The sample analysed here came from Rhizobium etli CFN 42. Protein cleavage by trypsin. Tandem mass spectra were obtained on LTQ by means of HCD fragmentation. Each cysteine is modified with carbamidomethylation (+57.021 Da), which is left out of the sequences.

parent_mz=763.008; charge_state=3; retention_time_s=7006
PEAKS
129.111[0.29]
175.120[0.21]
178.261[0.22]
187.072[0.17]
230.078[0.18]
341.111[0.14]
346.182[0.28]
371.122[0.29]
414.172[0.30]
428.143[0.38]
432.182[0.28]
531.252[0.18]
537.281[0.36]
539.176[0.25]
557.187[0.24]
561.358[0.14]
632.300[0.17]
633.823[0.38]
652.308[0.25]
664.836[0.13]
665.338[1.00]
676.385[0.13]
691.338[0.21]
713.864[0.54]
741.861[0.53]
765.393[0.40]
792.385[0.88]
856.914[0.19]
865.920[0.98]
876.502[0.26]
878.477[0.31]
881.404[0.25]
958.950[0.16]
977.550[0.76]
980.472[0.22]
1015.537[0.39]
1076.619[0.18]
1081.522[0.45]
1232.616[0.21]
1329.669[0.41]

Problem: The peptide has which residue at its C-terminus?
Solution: Arginine, i.e. R.

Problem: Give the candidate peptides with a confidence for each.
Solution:
1) [Gln->pyro-Glu]-QSGDGEFTTDGGHHIIDASFGR: 99%

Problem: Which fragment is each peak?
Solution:
175.120  y1+
187.072  internal GE
230.078  internal GDG
371.122  b4+
428.143  b5+
537.281  y5+
539.176  b6-H2O+
557.187  b6+
633.823  y12++
652.308  y6+
691.338  y13++
741.861  y14++
765.393  y7+
792.385  y15++
856.914  y16-H2O++
865.920  y16++
878.477  y8+
958.950  y18++
1015.537  y9+

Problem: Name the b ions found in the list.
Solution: b4, b5 and b6.